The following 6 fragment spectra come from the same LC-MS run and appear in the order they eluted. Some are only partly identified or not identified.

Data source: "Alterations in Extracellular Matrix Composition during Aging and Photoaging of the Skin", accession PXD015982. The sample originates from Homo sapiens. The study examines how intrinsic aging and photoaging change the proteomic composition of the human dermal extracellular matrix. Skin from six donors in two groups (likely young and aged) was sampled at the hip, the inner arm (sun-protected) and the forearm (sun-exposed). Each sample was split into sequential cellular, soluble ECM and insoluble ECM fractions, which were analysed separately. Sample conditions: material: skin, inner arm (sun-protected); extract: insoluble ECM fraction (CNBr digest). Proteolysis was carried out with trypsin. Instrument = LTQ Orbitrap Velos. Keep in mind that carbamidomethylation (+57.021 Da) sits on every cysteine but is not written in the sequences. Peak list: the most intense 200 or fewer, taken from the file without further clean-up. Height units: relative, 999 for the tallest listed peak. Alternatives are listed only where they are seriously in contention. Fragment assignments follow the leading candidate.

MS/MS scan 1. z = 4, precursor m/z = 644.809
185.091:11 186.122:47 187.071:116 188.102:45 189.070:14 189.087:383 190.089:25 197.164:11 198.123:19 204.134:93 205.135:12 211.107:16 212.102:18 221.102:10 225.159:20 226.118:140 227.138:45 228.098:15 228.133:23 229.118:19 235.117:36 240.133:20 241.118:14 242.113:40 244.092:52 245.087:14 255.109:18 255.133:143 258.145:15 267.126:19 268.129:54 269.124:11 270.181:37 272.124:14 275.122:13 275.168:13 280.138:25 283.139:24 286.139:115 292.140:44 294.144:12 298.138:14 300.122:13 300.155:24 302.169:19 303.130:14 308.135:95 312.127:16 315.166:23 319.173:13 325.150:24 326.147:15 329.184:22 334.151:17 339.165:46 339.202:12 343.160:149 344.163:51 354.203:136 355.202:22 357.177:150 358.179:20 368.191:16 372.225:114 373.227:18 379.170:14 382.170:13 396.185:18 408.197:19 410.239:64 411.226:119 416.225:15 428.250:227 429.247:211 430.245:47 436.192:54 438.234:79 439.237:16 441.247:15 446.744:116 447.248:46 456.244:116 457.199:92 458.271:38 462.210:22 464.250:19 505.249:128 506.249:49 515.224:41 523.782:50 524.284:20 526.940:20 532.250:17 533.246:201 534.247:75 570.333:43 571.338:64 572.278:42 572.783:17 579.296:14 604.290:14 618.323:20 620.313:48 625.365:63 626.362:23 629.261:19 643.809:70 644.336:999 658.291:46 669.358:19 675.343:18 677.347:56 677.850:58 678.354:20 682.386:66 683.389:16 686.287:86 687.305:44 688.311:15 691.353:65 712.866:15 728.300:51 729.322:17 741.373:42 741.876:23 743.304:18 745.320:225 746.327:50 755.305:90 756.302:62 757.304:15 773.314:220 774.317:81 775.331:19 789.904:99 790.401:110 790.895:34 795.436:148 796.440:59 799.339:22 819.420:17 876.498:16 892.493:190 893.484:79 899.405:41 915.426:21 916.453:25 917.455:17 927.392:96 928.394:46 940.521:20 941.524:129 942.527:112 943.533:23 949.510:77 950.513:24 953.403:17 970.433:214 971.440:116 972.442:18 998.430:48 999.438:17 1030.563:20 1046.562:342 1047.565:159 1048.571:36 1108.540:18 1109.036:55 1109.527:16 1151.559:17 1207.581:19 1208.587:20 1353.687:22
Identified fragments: 186.122 y2-H2O; 204.134 y2; 205.135 y2 isotope; 226.118 internal PGA; 242.113 internal GSP; 258.145 y3-NH3; 268.129 internal GPP(ox); 275.168 y3; 283.139 internal GAPG; 292.140 internal GHP; 308.135 internal P(ox)GH; 312.127 b3-NH3; 325.150 internal GPP(ox)G; 339.165 internal PGAP(ox); 355.202 y4-NH3; 372.225 y4; 373.227 y4 isotope; 379.170 internal AP(ox)GH; 396.185 internal PGAP(ox)G; 429.247 y5; 438.234 y10-NH3++; 446.744 y10++; 447.248 y10++ isotope; 462.210 internal P(ox)GHPG; 464.250 internal PP(ox)GPV; 515.224 b5; 523.782 y12++; 524.284 y12++ isotope; 526.940 y18+++; 533.246 internal PGAP(ox)GH; 534.247 internal PGAP(ox)GH isotope; 625.365 y7; 629.261 b6; 658.291 a7; 677.347 y15++; 677.850 y15++ isotope; 678.354 y15++ 2nd isotope; 682.386 y8; 683.389 y8 isotope; 686.287 b7; 712.866 y16++; 741.373 y17++; 741.876 y17++ isotope; 745.320 a8; 746.327 a8 isotope; 755.305 b8-H2O; 773.314 b8; 774.317 b8 isotope; 789.904 y18++; 790.401 y18++ isotope; 795.436 y9; 796.440 y9 isotope; 892.493 y10; 927.392 b10; 928.394 b10 isotope; 949.510 y11; 950.513 y11 isotope; 970.433 a11; 971.440 a11 isotope; 972.442 a11 2nd isotope; 998.430 b11; 999.438 b11 isotope; 1046.562 y12; 1047.565 y12 isotope; 1048.571 y12 2nd isotope; 1353.687 y15
Best match: GDRGENGSPGAPGAP(ox)GHPGPP(ox)GPVGPAGK
Match confidence: 0.70

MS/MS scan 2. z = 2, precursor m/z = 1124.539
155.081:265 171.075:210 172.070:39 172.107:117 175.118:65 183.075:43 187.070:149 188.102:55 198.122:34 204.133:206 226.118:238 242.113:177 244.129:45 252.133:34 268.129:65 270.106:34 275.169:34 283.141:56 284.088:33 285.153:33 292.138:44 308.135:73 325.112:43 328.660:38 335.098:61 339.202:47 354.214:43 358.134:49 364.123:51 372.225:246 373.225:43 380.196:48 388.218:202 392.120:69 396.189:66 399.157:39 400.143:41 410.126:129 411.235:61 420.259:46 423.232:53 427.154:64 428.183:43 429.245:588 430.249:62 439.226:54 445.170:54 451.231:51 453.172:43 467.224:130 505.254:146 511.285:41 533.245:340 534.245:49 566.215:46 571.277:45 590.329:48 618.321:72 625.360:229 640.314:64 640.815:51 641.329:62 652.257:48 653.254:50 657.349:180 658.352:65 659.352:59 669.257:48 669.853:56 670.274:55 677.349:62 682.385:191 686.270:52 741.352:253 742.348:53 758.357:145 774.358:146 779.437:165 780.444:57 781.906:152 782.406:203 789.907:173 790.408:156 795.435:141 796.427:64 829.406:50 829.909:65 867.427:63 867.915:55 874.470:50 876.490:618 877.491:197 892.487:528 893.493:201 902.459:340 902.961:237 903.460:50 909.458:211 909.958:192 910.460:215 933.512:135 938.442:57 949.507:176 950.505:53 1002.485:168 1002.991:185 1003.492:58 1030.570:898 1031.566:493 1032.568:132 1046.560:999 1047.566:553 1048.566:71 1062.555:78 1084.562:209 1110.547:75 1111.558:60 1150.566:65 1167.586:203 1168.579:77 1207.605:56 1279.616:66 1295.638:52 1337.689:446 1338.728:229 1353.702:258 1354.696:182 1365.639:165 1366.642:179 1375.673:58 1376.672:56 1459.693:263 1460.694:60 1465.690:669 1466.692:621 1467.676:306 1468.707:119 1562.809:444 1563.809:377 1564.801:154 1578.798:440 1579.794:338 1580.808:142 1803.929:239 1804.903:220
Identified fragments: 187.070 b2; 204.133 y2; 226.118 internal PGA; 242.113 internal GSP; 252.133 internal PGP; 268.129 internal GPP(ox); 275.169 y3; 283.141 internal GAPG; 284.088 b3-NH3; 292.138 internal PGH; 354.214 y4-H2O; 358.134 b4; 372.225 y4; 373.225 y4 isotope; 396.189 internal PGAP(ox)G; 427.154 b5-H2O; 429.245 y5; 430.249 y5 isotope; 445.170 b5; 467.224 internal PGAP(ox)GA; 511.285 y6-NH3; 533.245 internal P(ox)GAPGH; 534.245 internal P(ox)GAPGH isotope; 625.360 y7; 652.257 b8-H2O; 653.254 b8-NH3; 670.274 b8; 682.385 y8; 789.907 y18++; 790.408 y18++ isotope; 795.435 y9; 892.487 y10; 893.493 y10 isotope; 902.459 y21++; 902.961 y21++ isotope; 903.460 y21++ 2nd isotope; 949.507 y11; 950.505 y11 isotope; 1046.560 y12; 1047.566 y12 isotope; 1048.566 y12 2nd isotope; 1337.689 y15; 1578.798 y18; 1579.794 y18 isotope; 1580.808 y18 2nd isotope; 1803.929 y21
Best match: GENGSPGAP(ox)GAPGHPGPP(ox)GPVGPAGK
Match confidence: 0.30
Lower-ranked matches: GENGSPGAPGAP(ox)GHPGPP(ox)GPVGPAGK (0.20); GENGSPGAP(ox)GAPGHP(ox)GPPGPVGPAGK (0.05)
The peaks do not settle the modification site.

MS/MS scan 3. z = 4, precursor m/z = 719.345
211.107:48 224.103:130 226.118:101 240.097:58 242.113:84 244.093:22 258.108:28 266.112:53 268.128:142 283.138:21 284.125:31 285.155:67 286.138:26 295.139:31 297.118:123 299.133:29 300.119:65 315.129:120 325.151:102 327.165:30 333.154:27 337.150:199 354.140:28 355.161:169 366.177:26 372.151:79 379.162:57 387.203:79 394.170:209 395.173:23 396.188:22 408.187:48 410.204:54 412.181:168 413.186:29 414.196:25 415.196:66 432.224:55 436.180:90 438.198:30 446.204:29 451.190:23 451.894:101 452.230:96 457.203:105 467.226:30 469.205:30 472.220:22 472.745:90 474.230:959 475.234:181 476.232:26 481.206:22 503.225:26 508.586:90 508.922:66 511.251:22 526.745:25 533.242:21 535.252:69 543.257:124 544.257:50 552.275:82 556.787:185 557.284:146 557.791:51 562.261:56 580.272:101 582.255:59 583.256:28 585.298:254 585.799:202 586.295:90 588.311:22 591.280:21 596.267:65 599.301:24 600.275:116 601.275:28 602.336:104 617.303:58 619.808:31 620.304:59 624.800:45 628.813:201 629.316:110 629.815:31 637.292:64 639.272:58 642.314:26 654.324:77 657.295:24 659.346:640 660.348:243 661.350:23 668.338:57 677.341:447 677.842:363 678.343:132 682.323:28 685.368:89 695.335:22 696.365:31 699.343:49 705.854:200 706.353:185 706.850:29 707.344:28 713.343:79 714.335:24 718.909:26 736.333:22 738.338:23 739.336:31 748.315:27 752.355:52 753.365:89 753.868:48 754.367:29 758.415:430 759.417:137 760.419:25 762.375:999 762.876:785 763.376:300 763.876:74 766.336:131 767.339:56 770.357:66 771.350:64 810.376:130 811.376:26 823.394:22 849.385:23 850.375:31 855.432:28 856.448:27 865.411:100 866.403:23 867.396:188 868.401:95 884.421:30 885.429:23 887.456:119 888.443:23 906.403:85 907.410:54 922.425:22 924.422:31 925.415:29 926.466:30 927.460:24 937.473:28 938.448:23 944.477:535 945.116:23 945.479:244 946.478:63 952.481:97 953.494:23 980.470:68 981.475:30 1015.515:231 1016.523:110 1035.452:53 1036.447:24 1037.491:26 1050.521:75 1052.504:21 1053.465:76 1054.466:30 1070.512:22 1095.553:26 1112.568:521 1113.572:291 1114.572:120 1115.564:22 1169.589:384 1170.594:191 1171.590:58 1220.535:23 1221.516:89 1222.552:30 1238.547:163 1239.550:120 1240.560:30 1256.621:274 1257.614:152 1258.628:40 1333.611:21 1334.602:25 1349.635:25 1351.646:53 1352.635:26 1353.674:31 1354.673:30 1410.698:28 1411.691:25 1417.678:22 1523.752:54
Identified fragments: 211.107 internal PP(ox); 224.103 internal GPS-H2O; 226.118 internal GPA; 240.097 internal EQ-H2O; 242.113 internal GPS; 258.108 internal EQ; 268.128 internal GPP(ox); 283.138 internal QGP; 286.138 internal GEV; 297.118 b3-H2O; 299.133 internal GPSG; 300.119 internal P(ox)GE; 315.129 b3; 325.151 internal GPP(ox)G; 333.154 internal GFQ; 354.140 b4-H2O; 355.161 internal P(ox)GPS; 372.151 b4; 396.188 internal QGPP(ox); 410.204 internal PSGPA; 412.181 internal EQGP; 413.186 internal EQGP isotope; 415.196 internal PP(ox)GF; 438.198 internal P(ox)GPP(ox)G; 446.204 internal P(ox)GFQ; 451.190 b5-H2O; 451.894 y14+++; 452.230 y14+++ isotope; 457.203 y4-NH3; 467.226 internal PSGPAG; 469.205 b5; 472.745 y9++; 474.230 y4; 475.234 y4 isotope; 503.225 internal P(ox)GFQG; 508.586 y16+++; 508.922 y16+++ isotope; 511.251 internal PAGEVG; 535.252 internal PP(ox)GPP(ox)G; 543.257 internal PP(ox)GFQ; 544.257 internal PP(ox)GFQ isotope; 556.787 y11++; 557.284 y11++ isotope; 557.791 y11++ 2nd isotope; 582.255 b6; 583.256 b6 isotope; 585.298 y12++; 585.799 y12++ isotope; 586.295 y12++ 2nd isotope; 600.275 internal PP(ox)GFQG; 601.275 internal PP(ox)GFQG isotope; 619.808 y13-H2O++; 620.304 y13-NH3++; 628.813 y13++; 629.316 y13++ isotope; 629.815 y13++ 2nd isotope; 639.272 b7; 642.314 y6-NH3; 659.346 y6; 660.348 y6 isotope; 661.350 y6 2nd isotope; 668.338 y14-H2O++; 677.341 y14++; 677.842 y14++ isotope; 678.343 y14++ 2nd isotope; 705.854 y15++; 706.353 y15++ isotope; 706.850 y15++ 2nd isotope; 753.365 y16-H2O++; 753.868 y16-H2O++ isotope; 754.367 y16-H2O++ 2nd isotope; 758.415 y7; 759.417 y7 isotope; 760.419 y7 2nd isotope; 762.375 y16++; 762.876 y16++ isotope; 763.376 y16++ 2nd isotope; 763.876 y16++ 3rd isotope; 887.456 y8; 926.466 y9-H2O; 944.477 y9; 945.479 y9 isotope; 946.478 y9 2nd isotope; 1015.515 y10; 1016.523 y10 isotope; 1035.452 b11-H2O; 1036.447 b11-H2O isotope; 1053.465 b11; 1054.466 b11 isotope; 1112.568 y11; 1113.572 y11 isotope; 1114.572 y11 2nd isotope; 1169.589 y12; 1170.594 y12 isotope; 1171.590 y12 2nd isotope; 1220.535 b13-H2O; 1221.516 b13-NH3; 1238.547 b13; 1239.550 b13 isotope; 1240.560 b13 2nd isotope; 1256.621 y13; 1257.614 y13 isotope; 1258.628 y13 2nd isotope; 1333.611 b14-H2O; 1334.602 b14-NH3; 1353.674 y14; 1354.673 y14 isotope; 1410.698 y15; 1411.691 y15 isotope; 1523.752 y16
Best match: GEQGPP(ox)GPP(ox)GFQGLP(ox)GPSGPAGEVGKP(ox)GER
Match confidence: 0.65

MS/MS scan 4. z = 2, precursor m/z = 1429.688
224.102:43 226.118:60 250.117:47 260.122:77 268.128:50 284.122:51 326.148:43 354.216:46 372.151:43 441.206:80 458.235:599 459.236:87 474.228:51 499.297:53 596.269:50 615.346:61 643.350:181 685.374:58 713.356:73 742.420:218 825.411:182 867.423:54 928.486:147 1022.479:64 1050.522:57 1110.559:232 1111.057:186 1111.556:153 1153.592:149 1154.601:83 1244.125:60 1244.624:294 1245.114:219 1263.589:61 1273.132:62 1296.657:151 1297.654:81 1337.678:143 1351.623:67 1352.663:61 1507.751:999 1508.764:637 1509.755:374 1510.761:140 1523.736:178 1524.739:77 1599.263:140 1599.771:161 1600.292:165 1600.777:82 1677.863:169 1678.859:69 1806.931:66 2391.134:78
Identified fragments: 226.118 internal GPA; 268.128 internal GPP(ox); 284.122 internal PGE; 372.151 b4; 441.206 y4-NH3; 458.235 y4; 459.236 y4 isotope; 643.350 y6; 742.420 y7; 928.486 y9; 1110.559 y23++; 1111.057 y23++ isotope; 1111.556 y23++ 2nd isotope; 1153.592 y12; 1154.601 y12 isotope; 1244.125 y26++; 1337.678 y14; 1351.623 b14; 1507.751 y16; 1508.764 y16 isotope; 1509.755 y16 2nd isotope; 1510.761 y16 3rd isotope; 1677.863 y18; 1678.859 y18 isotope
Best match: GEQGPP(ox)GPP(ox)GFQGLP(ox)GPSGPAGEVGKPGER
Match confidence: 0.35

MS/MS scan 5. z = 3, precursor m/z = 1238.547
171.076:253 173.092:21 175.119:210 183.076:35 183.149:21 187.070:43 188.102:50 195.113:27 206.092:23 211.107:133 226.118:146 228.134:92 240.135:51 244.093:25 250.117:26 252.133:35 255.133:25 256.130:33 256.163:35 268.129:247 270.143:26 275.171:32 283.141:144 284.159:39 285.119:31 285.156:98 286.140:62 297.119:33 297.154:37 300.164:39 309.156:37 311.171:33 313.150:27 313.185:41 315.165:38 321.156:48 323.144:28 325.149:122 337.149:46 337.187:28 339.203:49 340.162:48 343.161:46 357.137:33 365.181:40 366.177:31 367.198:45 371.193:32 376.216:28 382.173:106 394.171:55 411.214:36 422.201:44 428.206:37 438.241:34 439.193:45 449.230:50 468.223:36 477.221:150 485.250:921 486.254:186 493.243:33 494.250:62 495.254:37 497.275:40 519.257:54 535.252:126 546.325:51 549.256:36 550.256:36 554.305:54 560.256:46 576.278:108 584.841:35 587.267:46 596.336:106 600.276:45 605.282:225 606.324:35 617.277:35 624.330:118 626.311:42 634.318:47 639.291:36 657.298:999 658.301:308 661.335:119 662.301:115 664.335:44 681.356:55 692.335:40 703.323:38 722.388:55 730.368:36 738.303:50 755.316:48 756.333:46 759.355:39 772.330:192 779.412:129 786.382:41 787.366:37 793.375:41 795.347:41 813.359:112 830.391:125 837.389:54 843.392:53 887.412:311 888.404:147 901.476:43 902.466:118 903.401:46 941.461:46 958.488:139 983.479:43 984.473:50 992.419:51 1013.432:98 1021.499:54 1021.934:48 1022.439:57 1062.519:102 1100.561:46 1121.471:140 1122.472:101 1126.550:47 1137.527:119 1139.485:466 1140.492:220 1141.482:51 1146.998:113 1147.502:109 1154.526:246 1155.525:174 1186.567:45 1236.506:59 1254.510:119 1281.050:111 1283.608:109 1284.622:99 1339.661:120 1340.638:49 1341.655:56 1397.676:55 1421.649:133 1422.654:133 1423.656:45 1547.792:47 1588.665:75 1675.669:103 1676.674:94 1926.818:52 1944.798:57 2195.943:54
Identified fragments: 171.076 internal P(ox)G; 175.119 y1; 195.113 internal PP; 211.107 internal PP(ox); 226.118 internal PQ; 252.133 internal GPP; 268.129 internal GPP(ox); 283.141 b3; 309.156 internal GPPG; 321.156 y2-NH3; 323.144 b7-NH3++; 325.149 internal GPP(ox)G; 340.162 b4; 365.181 internal PP(ox)GP; 422.201 internal P(ox)GPPG; 468.223 y3-NH3; 477.221 b5; 485.250 y3; 486.254 y3 isotope; 493.243 internal PAGPP(ox)G; 495.254 internal PPGVSG; 519.257 internal PP(ox)GPPG; 535.252 internal PP(ox)GPP(ox)G; 549.256 b12++; 587.267 b6-H2O; 600.276 y4; 605.282 b6; 639.291 y5-H2O; 657.298 y5; 658.301 y5 isotope; 662.301 b7; 759.355 b8; 772.330 y6; 813.359 b9-NH3; 830.391 b9; 887.412 b10; 984.473 b11; 992.419 y8; 1013.432 y19++; 1121.471 y9-H2O; 1122.472 y9-H2O isotope; 1137.527 b13-NH3; 1139.485 y9; 1140.492 y9 isotope; 1146.998 y22++; 1147.502 y22++ isotope; 1154.526 b13; 1155.525 b13 isotope; 1236.506 y10-H2O; 1254.510 y10; 1421.649 b16; 1422.654 b16 isotope; 1423.656 b16 2nd isotope; 1588.665 y14; 1675.669 y15; 1676.674 y15 isotope; 2195.943 y21
Best match: GPQGHQGPAGPP(ox)GPP(ox)GPP(ox)GPPGVSGGGYDFGYDGDFYR
Match confidence: 0.65

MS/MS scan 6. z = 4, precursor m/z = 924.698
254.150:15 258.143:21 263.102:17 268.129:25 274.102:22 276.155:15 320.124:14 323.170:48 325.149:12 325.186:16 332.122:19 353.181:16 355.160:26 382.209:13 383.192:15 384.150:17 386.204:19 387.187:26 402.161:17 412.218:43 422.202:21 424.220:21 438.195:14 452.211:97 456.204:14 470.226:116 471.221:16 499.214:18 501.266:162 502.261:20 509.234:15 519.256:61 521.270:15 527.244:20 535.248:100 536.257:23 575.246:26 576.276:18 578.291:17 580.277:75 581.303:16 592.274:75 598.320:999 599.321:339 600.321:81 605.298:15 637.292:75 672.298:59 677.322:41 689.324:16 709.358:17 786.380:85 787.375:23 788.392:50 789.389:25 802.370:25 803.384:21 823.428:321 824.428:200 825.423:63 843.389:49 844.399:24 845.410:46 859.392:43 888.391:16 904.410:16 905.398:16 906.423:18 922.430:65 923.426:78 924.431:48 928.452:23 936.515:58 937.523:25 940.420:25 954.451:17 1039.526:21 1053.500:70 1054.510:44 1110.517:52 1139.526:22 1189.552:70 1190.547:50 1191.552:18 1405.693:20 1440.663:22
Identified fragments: 254.150 internal GPV; 258.143 y2-H2O; 263.102 internal FD; 268.129 internal GPP(ox); 274.102 b3; 276.155 y2; 320.124 internal GFD; 323.170 internal PQP; 325.149 internal GPP(ox)G; 325.186 internal AGPV; 355.160 internal PQE; 384.150 b5-H2O; 386.204 y3-H2O; 387.187 y3-NH3; 402.161 b5; 412.218 y7++; 438.195 internal P(ox)GP(ox)PG; 452.211 internal PPQE; 471.221 a6; 499.214 b6; 501.266 y4; 519.256 internal P(ox)PGPPG; 521.270 internal PVGPP(ox)G; 535.248 internal PP(ox)GP(ox)PG; 580.277 b7-H2O; 598.320 y5; 599.321 y5 isotope; 600.321 y5 2nd isotope; 637.292 b8-H2O; 677.322 internal PQPPQE; 709.358 y6-NH3; 823.428 y7; 824.428 y7 isotope; 845.410 y15-H2O++; 904.410 b11-H2O; 922.430 b11; 936.515 y8; 937.523 y8 isotope; 954.451 y17++; 1189.552 b14; 1190.547 b14 isotope; 1191.552 b14 2nd isotope; 1440.663 b17
Best match: TGDAGPVGPP(ox)GP(ox)PGPPGPPGPP(ox)SAGFDFSFLPQPPQEK
Match confidence: 0.15
Lower-ranked matches: TGDAGPVGP(ox)PGPP(ox)GPPGPPGPP(ox)SAGFDFSFLPQPPQEK (0.15); TGDAGPVGP(ox)PGP(ox)PGPPGPP(ox)GPPSAGFDFSFLPQPPQEK (0.05)
The peaks do not settle the modification site.